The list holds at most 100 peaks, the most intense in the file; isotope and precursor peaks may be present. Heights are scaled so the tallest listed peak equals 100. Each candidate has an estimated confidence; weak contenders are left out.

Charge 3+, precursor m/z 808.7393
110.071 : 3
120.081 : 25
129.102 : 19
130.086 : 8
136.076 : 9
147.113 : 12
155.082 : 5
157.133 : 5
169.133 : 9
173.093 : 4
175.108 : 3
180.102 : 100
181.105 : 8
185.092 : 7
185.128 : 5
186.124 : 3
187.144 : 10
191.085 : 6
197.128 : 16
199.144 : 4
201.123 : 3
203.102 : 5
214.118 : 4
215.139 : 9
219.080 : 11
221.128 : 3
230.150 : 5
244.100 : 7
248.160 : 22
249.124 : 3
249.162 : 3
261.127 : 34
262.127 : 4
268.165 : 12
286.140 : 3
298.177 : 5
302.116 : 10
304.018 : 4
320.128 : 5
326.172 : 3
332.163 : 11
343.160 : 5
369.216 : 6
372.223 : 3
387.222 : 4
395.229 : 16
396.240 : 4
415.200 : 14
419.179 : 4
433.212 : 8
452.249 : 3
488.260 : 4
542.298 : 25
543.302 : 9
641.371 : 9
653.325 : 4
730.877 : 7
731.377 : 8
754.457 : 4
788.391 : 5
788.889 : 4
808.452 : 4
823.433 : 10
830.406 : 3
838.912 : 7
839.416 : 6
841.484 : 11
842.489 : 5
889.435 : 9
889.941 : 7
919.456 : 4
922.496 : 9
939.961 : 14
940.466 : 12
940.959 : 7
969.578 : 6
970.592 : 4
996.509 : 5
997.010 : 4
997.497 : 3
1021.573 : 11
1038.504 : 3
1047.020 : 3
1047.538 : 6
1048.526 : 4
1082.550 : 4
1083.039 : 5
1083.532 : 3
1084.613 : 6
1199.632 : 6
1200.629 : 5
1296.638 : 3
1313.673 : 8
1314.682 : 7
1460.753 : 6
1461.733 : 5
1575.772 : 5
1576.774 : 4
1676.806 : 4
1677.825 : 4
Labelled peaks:
m/z 147.11: y1
m/z 248.16: y2
m/z 395.23: y3
m/z 542.30: y4
m/z 641.37: y5
m/z 754.46: y6
m/z 841.48: y7
m/z 969.58: y8
m/z 1084.61: y9
m/z 1199.63: y10
m/z 1313.67: y11
m/z 1460.75: y12
m/z 730.88: y12^2+
m/z 1575.77: y13
m/z 788.39: y13^2+
m/z 1676.81: y14
m/z 838.91: y14^2+
m/z 889.44: y15^2+
m/z 939.96: y16^2+
m/z 996.51: y17^2+
m/z 1047.02: y18^2+
m/z 1082.55: y19^2+
m/z 261.13: b2
m/z 332.16: b3
m/z 433.21: b4
m/z 129.10: y1-H2O
m/z 130.09: y1-NH3
m/z 230.15: y2-H2O
m/z 369.22: y6-NH3^2+
m/z 1296.64: y11-NH3
m/z 830.41: y14-NH3^2+
m/z 1038.50: y18-NH3^2+
m/z 197.13: b2-CH4SO
m/z 268.17: b3-CH4SO
m/z 415.20: b4-H2O
m/z 1047.54: b10-CH4SO
m/z 155.08: internal AT-H2O
m/z 173.09: internal AT
m/z 175.11: internal TT-CO
m/z 185.09: internal TT-H2O
m/z 187.14: internal TI-CO
m/z 191.09: internal M[+15.9949]A-CO
m/z 201.12: internal SL
m/z 203.10: internal TT
m/z 215.14: internal TI
m/z 219.08: internal M[+15.9949]A
m/z 221.13: internal FT-CO
m/z 249.12: internal FT
m/z 302.12: internal M[+15.9949]AT-H2O
m/z 320.13: internal M[+15.9949]AT
m/z 387.22: internal ATIT
m/z 419.18: internal TTTD
m/z 120.08: imm F
m/z 249.16: y2 iso1
m/z 262.13: b2 iso1
m/z 543.30: y4 iso1
m/z 731.38: y12^2+ iso1
m/z 788.89: y13^2+ iso1
m/z 839.42: y14^2+ iso1
m/z 842.49: y7 iso1
m/z 889.94: y15^2+ iso1
m/z 940.47: y16^2+ iso1
m/z 997.01: y17^2+ iso1
m/z 1200.63: y10 iso1
m/z 1314.68: y11 iso1
m/z 1576.77: y13 iso1
Peptide call: IM[+15.9949]ATITTTDFNDDKSLVFFTK (confidence 99%)
Mods: oxidation on M2 | Molecular formula: C109H170N24O36S | Error: +1.3 ppm | Share of listed intensity explained: 67% | Order taken from the database: I1-M2
Probably co-isolated: ALANNIVVGLSQGFSK [z=2] - b2 185.13, y6 653.33, y8 823.43, y9 922.50, y10 1021.57

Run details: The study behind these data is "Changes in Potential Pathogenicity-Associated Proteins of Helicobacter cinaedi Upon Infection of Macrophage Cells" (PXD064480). The sample was taken from Helicobacter cinaedi CCUG 18818 = ATCC BAA-847. The sample: strain: ATCC BAA-847. The enzyme used for digestion was trypsin. Acquisition instrument: Q Exactive HF.